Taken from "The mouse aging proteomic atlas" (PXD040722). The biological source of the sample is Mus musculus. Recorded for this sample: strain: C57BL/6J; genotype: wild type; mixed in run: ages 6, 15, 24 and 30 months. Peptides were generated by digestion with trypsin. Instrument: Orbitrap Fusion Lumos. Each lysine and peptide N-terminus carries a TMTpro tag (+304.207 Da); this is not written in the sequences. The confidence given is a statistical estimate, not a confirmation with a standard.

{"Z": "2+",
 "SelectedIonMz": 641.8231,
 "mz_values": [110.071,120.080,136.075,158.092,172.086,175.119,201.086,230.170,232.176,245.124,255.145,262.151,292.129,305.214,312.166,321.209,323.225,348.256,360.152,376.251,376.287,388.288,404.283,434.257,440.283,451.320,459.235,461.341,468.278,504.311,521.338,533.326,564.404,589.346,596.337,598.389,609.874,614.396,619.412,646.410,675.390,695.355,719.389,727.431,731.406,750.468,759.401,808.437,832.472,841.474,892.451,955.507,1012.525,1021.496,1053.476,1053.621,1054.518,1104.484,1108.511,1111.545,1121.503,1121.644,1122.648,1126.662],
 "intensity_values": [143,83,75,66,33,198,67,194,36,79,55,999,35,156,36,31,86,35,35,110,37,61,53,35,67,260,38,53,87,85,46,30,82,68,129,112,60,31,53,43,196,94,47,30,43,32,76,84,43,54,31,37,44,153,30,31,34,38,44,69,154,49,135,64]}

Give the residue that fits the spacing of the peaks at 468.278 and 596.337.
A difference of 128.059 is observed; it matches glutamine (Q), residue mass 128.059.

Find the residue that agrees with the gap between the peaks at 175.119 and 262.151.
Gap 87.032: serine (S), residue mass 87.032.

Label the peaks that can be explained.
175.119 = y(1) | 262.151 = y(2) | 468.278 = b(1) | 596.337 = b(2) | 759.401 = b(3) | 1021.496 = b(5) | 158.092 = y(1)-17 | 245.124 = y(2)-17 | 360.152 = y(3)-17 | 440.283 = a(1) | 731.406 = a(3) | 120.080 = immonium F | 136.075 = immonium Y | 305.214 = cleaved tag

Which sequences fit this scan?
YQYFDSR
Match confidence: 0.99

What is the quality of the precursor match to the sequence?
That is an error of +0.2 ppm, since the calculated m/z is 641.8230.

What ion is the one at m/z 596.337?
The ion observed at m/z 596.337 is b(2). It represents the first 2 residues (YQ), charge 1+.

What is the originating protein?
Transmembrane protein 18 (Tmem18, Q3TUD9), residues 83 to 89.